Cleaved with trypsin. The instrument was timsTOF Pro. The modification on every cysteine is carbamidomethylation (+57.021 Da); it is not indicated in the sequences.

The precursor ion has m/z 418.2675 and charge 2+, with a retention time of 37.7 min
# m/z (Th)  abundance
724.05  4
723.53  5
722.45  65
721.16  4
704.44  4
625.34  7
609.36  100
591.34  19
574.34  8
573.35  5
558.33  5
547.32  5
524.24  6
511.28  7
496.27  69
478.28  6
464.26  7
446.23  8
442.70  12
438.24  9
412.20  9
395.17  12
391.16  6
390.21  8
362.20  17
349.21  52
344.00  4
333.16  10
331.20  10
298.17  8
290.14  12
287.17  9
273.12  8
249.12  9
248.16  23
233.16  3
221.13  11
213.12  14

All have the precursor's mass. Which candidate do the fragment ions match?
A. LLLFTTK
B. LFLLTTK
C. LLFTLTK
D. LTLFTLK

A, LLLFTTK. Matched b and y ion counts: 5 for A, 3 for B, 3 for C and 1 for D.

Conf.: 99%
Ion assignments:
mz,ion
609.36,y5
496.27,y4
722.45,y6
349.21,y3
248.16,y2
591.34,y5-H2O
362.20,int LFT
221.13,int FT-CO
249.12,int FT
704.44,y6-H2O